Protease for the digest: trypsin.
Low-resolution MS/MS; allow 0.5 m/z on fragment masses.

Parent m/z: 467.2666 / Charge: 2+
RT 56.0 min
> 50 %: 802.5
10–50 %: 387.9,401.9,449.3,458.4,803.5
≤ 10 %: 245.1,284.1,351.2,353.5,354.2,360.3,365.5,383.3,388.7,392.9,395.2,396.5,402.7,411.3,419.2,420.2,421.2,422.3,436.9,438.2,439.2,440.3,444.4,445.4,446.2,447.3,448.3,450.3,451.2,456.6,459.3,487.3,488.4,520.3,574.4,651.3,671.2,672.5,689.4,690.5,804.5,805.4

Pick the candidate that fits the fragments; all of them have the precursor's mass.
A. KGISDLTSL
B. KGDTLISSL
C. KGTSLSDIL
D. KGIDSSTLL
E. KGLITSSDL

Answer: C
A count of matched b and y ions gives 3 for A, 4 for B, 9 for C, 6 for D and 4 for E.

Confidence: 98%
Assignments: 245.1 is y2 | 401.9 is b8²⁺ | 447.3 is y4 | 458.4 is precursor-H2O²⁺ | 487.3 is b5 | 488.4 is b5+i | 574.4 is b6 | 689.4 is b7 | 690.5 is b7+i | 802.5 is b8 | 803.5 is b8+i